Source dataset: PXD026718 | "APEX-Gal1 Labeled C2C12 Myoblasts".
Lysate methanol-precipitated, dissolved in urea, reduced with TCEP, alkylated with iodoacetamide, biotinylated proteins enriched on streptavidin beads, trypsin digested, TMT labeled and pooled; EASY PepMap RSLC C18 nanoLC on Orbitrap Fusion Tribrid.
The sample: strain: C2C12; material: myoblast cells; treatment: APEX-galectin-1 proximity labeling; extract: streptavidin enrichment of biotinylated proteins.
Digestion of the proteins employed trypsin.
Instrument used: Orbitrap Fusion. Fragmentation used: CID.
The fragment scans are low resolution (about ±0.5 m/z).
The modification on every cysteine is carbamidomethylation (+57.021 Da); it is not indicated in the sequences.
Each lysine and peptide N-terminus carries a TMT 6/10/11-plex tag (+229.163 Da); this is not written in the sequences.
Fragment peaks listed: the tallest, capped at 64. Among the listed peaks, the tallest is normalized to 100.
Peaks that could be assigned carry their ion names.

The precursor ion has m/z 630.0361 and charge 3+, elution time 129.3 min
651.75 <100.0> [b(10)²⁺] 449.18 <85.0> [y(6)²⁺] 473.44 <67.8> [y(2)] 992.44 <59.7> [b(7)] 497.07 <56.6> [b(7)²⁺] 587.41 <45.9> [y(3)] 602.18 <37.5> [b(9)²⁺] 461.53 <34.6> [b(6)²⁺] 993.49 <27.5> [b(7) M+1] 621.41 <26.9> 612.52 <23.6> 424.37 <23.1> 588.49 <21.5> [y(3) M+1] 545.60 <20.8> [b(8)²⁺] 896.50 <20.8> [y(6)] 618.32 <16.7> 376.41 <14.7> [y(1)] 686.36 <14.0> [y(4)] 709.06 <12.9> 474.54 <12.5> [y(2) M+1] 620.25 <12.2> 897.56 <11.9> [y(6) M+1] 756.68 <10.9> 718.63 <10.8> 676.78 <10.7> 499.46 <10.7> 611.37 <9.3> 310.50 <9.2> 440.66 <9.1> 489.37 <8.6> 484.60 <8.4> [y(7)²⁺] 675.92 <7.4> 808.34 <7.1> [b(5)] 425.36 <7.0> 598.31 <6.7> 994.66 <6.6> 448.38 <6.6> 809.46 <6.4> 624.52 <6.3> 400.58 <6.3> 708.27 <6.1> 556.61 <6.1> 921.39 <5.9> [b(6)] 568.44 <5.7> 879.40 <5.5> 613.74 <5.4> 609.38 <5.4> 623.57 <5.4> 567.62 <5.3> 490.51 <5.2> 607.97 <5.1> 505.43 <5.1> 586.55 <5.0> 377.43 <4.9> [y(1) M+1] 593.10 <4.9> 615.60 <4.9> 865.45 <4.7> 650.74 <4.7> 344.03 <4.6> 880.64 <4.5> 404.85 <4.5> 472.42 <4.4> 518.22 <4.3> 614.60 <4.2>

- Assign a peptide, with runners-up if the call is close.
    GYTQELAPLVNPK	0.99

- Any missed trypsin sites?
  None were missed.